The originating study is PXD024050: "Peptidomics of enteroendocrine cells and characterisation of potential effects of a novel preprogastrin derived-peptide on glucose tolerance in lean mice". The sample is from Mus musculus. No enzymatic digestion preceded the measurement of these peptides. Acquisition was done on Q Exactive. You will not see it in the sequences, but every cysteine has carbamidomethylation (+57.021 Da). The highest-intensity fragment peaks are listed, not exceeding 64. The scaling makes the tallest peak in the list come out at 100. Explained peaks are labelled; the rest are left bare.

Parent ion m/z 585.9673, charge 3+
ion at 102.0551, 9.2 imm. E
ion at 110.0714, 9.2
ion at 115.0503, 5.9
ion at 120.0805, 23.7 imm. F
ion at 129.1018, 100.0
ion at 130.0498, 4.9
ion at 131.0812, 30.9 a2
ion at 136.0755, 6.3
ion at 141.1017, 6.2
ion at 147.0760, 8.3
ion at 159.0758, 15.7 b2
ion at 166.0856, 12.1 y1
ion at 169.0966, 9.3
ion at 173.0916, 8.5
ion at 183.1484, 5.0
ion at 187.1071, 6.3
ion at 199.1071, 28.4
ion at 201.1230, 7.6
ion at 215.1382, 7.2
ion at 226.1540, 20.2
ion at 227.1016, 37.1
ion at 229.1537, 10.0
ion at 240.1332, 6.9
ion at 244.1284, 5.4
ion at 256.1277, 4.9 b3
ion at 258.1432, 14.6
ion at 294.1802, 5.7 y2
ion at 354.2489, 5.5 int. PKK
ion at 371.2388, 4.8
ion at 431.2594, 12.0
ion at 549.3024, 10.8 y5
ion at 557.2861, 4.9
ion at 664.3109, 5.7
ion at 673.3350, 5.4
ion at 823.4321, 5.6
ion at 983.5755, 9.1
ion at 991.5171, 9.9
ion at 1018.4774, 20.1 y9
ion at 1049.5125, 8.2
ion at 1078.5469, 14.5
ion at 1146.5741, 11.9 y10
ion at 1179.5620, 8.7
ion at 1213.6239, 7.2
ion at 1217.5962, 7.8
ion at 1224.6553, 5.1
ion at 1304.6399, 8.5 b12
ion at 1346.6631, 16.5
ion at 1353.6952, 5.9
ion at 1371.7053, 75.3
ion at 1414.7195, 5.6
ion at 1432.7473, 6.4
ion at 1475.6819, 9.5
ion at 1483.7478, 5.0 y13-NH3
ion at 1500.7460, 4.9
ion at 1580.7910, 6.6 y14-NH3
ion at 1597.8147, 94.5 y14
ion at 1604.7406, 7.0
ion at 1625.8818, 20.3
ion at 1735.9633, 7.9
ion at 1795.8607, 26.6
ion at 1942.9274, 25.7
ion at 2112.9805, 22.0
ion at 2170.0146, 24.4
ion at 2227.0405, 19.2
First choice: SAPEPKKPEENPASKF - 99%
Modified residues: none | Chemical formula: C78H122N20O26 | Cleavages seen: 8 of 15 | Precursor neutral mass: 1754.880 Da | Residues whose order the peaks leave open: S1-A2, E4-K6, P8-N11, A13-S14